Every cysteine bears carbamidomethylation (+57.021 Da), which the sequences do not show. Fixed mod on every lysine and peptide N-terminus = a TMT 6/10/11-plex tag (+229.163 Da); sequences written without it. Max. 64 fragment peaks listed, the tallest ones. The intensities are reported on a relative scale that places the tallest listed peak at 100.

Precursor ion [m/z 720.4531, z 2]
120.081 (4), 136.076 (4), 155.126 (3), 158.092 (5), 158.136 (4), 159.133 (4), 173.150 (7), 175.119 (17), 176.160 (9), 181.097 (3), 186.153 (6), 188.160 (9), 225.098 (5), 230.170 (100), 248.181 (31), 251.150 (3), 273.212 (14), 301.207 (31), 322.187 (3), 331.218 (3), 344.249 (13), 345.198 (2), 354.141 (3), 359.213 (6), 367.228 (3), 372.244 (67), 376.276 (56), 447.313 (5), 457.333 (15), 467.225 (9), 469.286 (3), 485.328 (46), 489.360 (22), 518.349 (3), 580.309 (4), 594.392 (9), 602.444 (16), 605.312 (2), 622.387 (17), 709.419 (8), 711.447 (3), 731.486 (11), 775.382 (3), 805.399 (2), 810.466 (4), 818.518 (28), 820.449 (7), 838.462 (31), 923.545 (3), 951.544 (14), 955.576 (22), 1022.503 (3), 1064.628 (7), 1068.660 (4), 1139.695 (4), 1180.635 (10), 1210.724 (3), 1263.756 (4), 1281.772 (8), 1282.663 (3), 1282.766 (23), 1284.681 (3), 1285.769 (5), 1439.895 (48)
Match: AAIHSEIIK (50%); alternatively AALHSEIIK (50%)
Neutral mass: 1438.892 Da
Marked peaks under the best match: 230.17: cleaved tag, 372.24: b2, 376.28: y1, 1439.90: p, 485.33: b3, 301.21: b1, 838.46: b6, 818.52: y5, 955.58: y6, 489.36: y2, 622.39: b4, 602.44: y3, 457.33: a3, 273.21: a1, 951.54: b7, 344.25: a2, 731.49: y4, 594.39: a4, 467.23: internal IHSE, 709.42: b5, 820.45: b6-H2O, 1064.63: b8, 225.10: internal HS, 1068.66: y7, 1139.70: y8, 810.47: a6, 354.14: internal HSE, 923.55: a7, 711.45: p-H2O++, 322.19: internal AIH, 469.29: y6-H2O++, 251.15: internal IH

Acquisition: Experimental condition: organism: Eulimnogammarus cyaneus; material: whole body; mixed conditions: heat shock (24.6 °C, 24 h), control 6 °C before and after exposition, pooled reference. Enzyme: trypsin. MS instrument: Q Exactive. Peaks come from MaxQuant's processed lists, in which most multiply charged fragments are given as 1+.